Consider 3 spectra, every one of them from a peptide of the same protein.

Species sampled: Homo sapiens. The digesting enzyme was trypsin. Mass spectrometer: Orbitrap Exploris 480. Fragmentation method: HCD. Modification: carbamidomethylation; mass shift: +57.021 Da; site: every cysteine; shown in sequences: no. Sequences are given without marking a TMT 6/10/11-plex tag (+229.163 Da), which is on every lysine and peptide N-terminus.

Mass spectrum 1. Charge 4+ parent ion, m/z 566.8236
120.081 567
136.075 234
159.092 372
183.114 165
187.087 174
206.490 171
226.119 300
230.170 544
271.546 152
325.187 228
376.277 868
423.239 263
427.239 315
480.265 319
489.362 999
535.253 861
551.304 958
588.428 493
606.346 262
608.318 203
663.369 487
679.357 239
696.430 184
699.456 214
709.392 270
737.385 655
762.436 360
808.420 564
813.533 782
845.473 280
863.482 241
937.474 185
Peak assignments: 376.28: y1, 489.36: y2, 588.43: y3, 813.53: y5, 480.27: b2, 551.30: b3, 737.39: b4, 808.42: b5, 937.47: b6, 699.46: y4-NH3, 709.39: a4, 226.12: internal-PQ, 325.19: internal-NLP, 136.08: immonium Y, 159.09: immonium W, 230.17: intact tag
Interpretation: YSAWAESVTNLPQVIK 99%

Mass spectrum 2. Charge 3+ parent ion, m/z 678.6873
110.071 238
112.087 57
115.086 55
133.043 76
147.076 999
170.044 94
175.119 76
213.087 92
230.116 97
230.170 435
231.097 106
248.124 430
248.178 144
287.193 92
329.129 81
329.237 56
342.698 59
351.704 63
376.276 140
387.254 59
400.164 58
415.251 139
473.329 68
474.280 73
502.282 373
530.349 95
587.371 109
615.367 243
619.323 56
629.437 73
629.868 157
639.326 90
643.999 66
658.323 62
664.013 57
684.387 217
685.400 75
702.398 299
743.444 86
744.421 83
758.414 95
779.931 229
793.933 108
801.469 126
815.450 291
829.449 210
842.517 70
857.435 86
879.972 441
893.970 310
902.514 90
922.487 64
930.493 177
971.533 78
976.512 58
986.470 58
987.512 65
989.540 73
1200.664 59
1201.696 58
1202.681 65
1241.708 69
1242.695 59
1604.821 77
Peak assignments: 147.08: y1, 248.12: y2, 287.19: b1, 415.25: b2, 502.28: b3, 615.37: b4, 702.40: b5, 801.47: b6, 902.51: b7, 989.54: b8, 629.87: b10²⁺, 758.41: b12²⁺, 793.93: b13²⁺, 829.45: b14²⁺, 893.97: b15²⁺, 230.12: y2-H2O, 231.10: y2-NH3, 658.32: y12-NH3²⁺, 684.39: b5-H2O, 971.53: b8-H2O, 1241.71: b10-NH3, 387.25: a2, 587.37: a4, 329.13: internal-PCA, 400.16: internal-PCAA, 112.09: immonium R-NH3, 133.04: immonium C(cam), 230.17: intact tag
Interpretation: GQSISVTSIRPCAAETQ 99%

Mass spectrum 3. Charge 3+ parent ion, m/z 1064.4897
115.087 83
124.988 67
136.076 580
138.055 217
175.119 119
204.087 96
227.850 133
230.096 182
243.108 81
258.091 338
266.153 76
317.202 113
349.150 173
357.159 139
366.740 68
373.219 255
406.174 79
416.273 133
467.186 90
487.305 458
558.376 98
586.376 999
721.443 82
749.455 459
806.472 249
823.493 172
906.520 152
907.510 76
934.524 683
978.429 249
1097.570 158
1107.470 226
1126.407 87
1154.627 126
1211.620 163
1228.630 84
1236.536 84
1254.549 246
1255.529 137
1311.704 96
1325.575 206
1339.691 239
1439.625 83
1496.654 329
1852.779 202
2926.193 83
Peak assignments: 175.12: y1, 373.22: y3, 978.43: y8, 1107.47: y9, 1254.55: y10, 1325.58: y11, 1439.63: y12, 1496.65: y13, 1852.78: y16, 317.20: b1, 416.27: b2, 487.31: b3, 586.38: b4, 806.47: b6, 934.52: b7, 1097.57: b8, 1154.63: b9, 1211.62: b10, 1339.69: b11, 1236.54: y10-H2O, 906.52: a7, 230.10: internal-PC-CO, 243.11: internal-GGQ, 258.09: internal-PC, 349.15: internal-YGQ, 357.16: internal-PCV, 406.17: internal-GQYG, 136.08: immonium Y
Interpretation: SVAVYGQYGGQPCVGNAFETQSCEPTR 90%

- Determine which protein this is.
  Complement component C7 (C7, P10643).

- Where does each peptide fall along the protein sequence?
  SVAVYGQYGGQPCVGNAFETQSCEPTR (51-77), YSAWAESVTNLPQVIK (403-418), GQSISVTSIRPCAAETQ (827-843).

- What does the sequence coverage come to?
  Coverage by residue: 60 of 843 (7%).